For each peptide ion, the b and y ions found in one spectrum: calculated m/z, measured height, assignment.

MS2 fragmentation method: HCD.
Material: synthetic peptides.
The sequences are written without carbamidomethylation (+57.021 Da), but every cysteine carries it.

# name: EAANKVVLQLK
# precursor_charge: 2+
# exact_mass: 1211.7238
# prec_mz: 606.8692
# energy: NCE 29
147.11 / 381 y1, 201.09 / 236 b2,
260.20 / 472 y2, 272.12 / 109 b3,
386.17 / 109 b4, 388.26 / 218 y3,
413.25 / 36 b8++, 414.29 / 73 y7++,
471.31 / 272 y8++, 477.27 / 36 b9++,
501.34 / 436 y4, 506.83 / 563 y9++,
514.26 / 91 b5, 542.35 / 418 y10++,
600.41 / 726 y5, 613.33 / 254 b6,
699.48 / 999 y6, 712.40 / 182 b7,
825.48 / 200 b8, 827.57 / 381 y7,
941.61 / 309 y8, 953.54 / 272 b9,
1012.65 / 254 y9, 1066.63 / 127 b10
$$$$

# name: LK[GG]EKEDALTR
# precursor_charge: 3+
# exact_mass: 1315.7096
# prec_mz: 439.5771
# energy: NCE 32
175.12 / 310 y1, 243.14 / 40 b3++,
276.17 / 639 y2, 356.23 / 80 b2,
371.71 / 40 b5++, 389.25 / 689 y3,
416.73 / 200 y7++, 460.29 / 869 y4,
481.25 / 340 y8++, 485.27 / 80 b3,
575.31 / 749 y5, 602.32 / 999 y9++,
704.36 / 549 y6, 742.41 / 50 b5,
832.45 / 280 y7, 928.47 / 70 b7,
961.49 / 290 y8
$$$$

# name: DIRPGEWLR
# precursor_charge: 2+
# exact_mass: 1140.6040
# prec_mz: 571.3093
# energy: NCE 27
175.12 / 40 y1, 385.22 / 30 b3,
457.25 / 30 y7++, 474.28 / 30 y3,
513.80 / 999 y8++, 668.34 / 30 b6,
757.40 / 70 y6, 854.42 / 10 b7,
967.50 / 20 b8
$$$$

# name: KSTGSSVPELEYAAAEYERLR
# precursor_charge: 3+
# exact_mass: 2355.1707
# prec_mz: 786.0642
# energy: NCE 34
175.12 / 150 y1, 216.13 / 90 b2,
222.66 / 50 y3++, 288.20 / 50 y2,
317.18 / 20 b3, 368.71 / 30 y5++,
374.20 / 10 b4, 433.23 / 10 y6++,
444.30 / 70 y3, 461.24 / 30 b5,
468.75 / 10 y7++, 504.27 / 20 y8++,
539.79 / 30 y9++, 548.27 / 30 b6,
573.35 / 10 y4, 621.32 / 140 y10++,
647.34 / 100 b7, 675.33 / 10 b13++,
685.84 / 30 y11++, 736.41 / 40 y5,
742.38 / 170 y12++, 806.90 / 30 y13++,
855.43 / 999 y14++, 865.45 / 30 y6,
873.43 / 40 b9, 904.96 / 110 y15++,
936.49 / 40 y7, 948.48 / 150 y16++,
986.52 / 20 b10, 991.99 / 130 y17++,
1007.53 / 40 y8, 1020.51 / 280 y18++,
1071.03 / 350 y19++, 1078.56 / 40 y9,
1114.55 / 569 y20++, 1115.56 / 210 b11,
1241.63 / 30 y10, 1370.67 / 10 y11
$$$$

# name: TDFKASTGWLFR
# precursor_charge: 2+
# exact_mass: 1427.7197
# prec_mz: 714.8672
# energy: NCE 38
175.12 / 210 y1, 217.08 / 290 b2,
322.19 / 60 y2, 364.15 / 30 b3,
435.27 / 50 y3, 533.30 / 90 y9++,
563.28 / 70 b5, 606.83 / 20 y10++,
621.35 / 40 y4, 678.37 / 140 y5,
779.42 / 150 y6, 866.45 / 539 y7,
937.49 / 999 y8, 1065.58 / 180 y9,
1212.65 / 40 y10
$$$$

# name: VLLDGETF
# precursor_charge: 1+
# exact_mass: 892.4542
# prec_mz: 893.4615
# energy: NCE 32
166.09 / 100 y1, 213.16 / 999 b2,
267.13 / 450 y2, 326.24 / 100 b3,
396.18 / 20 y3, 441.27 / 180 b4,
453.20 / 50 y4, 498.29 / 40 b5,
568.22 / 30 y5, 627.33 / 90 b6,
681.31 / 110 y6, 728.38 / 60 b7,
794.39 / 20 y7
$$$$

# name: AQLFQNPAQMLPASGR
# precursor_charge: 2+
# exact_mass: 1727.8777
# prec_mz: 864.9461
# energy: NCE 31
175.12 / 70 y1, 200.10 / 470 b2,
232.14 / 60 y2, 313.19 / 370 b3,
319.17 / 20 y3, 460.26 / 90 b4,
487.26 / 959 y5, 514.27 / 30 y10++,
571.29 / 30 y11++, 588.31 / 30 b5,
600.35 / 220 y6, 702.36 / 70 b6,
731.39 / 180 y7, 859.45 / 120 y8,
930.48 / 100 y9, 998.51 / 20 b9,
1027.54 / 999 y10, 1129.55 / 20 b10,
1141.58 / 380 y11, 1242.63 / 20 b11,
1269.64 / 220 y12, 1416.71 / 120 y13,
1529.79 / 20 y14
$$$$

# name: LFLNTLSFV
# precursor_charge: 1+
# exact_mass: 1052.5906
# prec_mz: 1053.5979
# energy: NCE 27
261.16 / 450 b2, 265.15 / 679 y2,
352.19 / 110 y3, 374.24 / 410 b3,
465.27 / 50 y4, 488.29 / 250 b4,
589.33 / 999 b5, 680.36 / 100 y6,
702.42 / 450 b6, 789.45 / 250 b7,
793.45 / 140 y7, 936.52 / 250 b8
$$$$

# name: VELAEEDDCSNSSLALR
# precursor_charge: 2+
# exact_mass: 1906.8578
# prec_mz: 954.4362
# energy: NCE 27
175.12 / 320 y1, 229.12 / 999 b2,
288.20 / 270 y2, 342.20 / 629 b3,
359.24 / 490 y3, 413.24 / 280 b4,
472.32 / 100 y4, 542.28 / 170 b5,
559.36 / 250 y5, 646.39 / 230 y6,
671.32 / 110 b6, 760.43 / 230 y7,
783.84 / 210 y14++, 786.35 / 120 b7,
840.38 / 340 y15++, 847.46 / 350 y8,
901.38 / 90 b8, 1007.49 / 280 y9,
1122.52 / 509 y10, 1148.44 / 70 b10,
1237.55 / 809 y11, 1366.59 / 889 y12,
1495.63 / 839 y13, 1566.67 / 450 y14,
1679.75 / 110 y15
$$$$

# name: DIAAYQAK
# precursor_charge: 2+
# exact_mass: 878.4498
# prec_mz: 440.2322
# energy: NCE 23
218.15 / 10 y2, 229.12 / 300 b2,
300.16 / 80 b3, 326.18 / 30 y6++,
346.21 / 20 y3, 371.19 / 20 b4,
382.72 / 10 y7++, 509.27 / 100 y4,
580.31 / 180 y5, 651.35 / 999 y6
$$$$

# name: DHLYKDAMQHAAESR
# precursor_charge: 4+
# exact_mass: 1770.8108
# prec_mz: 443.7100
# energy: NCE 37
175.12 / 160 y1, 253.09 / 999 b2,
262.15 / 490 y2, 329.17 / 40 b5++,
335.67 / 180 y6++, 366.18 / 539 b3,
386.68 / 20 b6++, 391.19 / 260 y3,
422.20 / 10 b7++, 462.23 / 539 y4,
465.22 / 40 y8++, 500.74 / 60 y9++,
529.24 / 70 b4, 533.27 / 629 y5,
558.25 / 60 y10++, 622.30 / 20 y11++,
670.33 / 350 y6, 798.39 / 110 y7,
929.43 / 40 y8, 1000.46 / 10 y9
$$$$

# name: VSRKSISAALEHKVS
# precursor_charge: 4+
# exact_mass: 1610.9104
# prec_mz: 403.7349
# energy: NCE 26
106.05 / 240 y1, 187.11 / 30 b2,
205.12 / 50 y2, 235.64 / 200 y4++,
236.16 / 20 b4++, 279.67 / 130 b5++,
300.16 / 60 y5++, 314.51 / 20 y9+++,
333.21 / 140 y3, 336.21 / 200 b6++,
343.21 / 50 b3, 352.20 / 20 y10+++,
356.70 / 100 y6++, 379.73 / 60 b7++,
381.56 / 10 b11+++, 392.22 / 220 y7++,
415.25 / 140 b8++, 427.24 / 40 b12+++,
427.74 / 150 y8++, 450.77 / 430 b9++,
469.94 / 559 b13+++, 470.27 / 739 y4,
471.26 / 569 y9++, 475.94 / 90 y13+++,
502.96 / 290 b14+++, 504.95 / 999 y14+++,
507.31 / 150 b10++, 527.80 / 60 y10++,
558.34 / 80 b5, 571.31 / 20 y11++,
571.83 / 70 b11++, 599.31 / 150 y5,
640.36 / 20 b12++, 671.42 / 30 b6,
704.41 / 30 b13++, 712.40 / 60 y6,
713.41 / 30 y13++, 783.44 / 50 y7,
829.49 / 10 b8, 854.47 / 20 y8,
900.53 / 20 b9, 941.51 / 10 y9
$$$$

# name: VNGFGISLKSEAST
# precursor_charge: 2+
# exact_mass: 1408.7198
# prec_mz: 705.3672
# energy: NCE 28
120.07 / 240 y1, 207.10 / 460 y2,
214.12 / 559 b2, 271.14 / 599 b3,
278.13 / 50 y3, 407.18 / 20 y4,
418.21 / 140 b4, 475.23 / 70 b5,
494.21 / 30 y5, 502.28 / 20 b10++,
566.80 / 30 b11++, 570.30 / 70 y11++,
588.31 / 110 b6, 598.81 / 30 y12++,
602.32 / 30 b12++, 622.30 / 260 y6,
655.83 / 50 y13++, 675.35 / 50 b7,
735.39 / 230 y7, 788.43 / 40 b8,
822.42 / 999 y8, 916.53 / 20 b9,
935.50 / 200 y9, 992.53 / 729 y10,
1003.56 / 40 b10, 1132.60 / 100 b11,
1139.59 / 150 y11, 1196.62 / 390 y12,
1203.64 / 250 b12, 1310.66 / 60 y13
$$$$

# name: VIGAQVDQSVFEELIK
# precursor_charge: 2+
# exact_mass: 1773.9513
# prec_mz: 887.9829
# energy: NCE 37
147.11 / 310 y1, 213.16 / 599 b2,
260.20 / 300 y2, 270.18 / 999 b3,
341.22 / 200 b4, 373.28 / 200 y3,
469.28 / 180 b5, 502.32 / 380 y4,
568.35 / 50 b6, 631.37 / 260 y5,
683.37 / 40 b7, 778.43 / 490 y6,
877.50 / 150 y7, 964.53 / 320 y8,
1092.59 / 160 y9, 1207.62 / 470 y10,
1306.69 / 230 y11, 1434.75 / 50 y12,
1562.81 / 90 y14
$$$$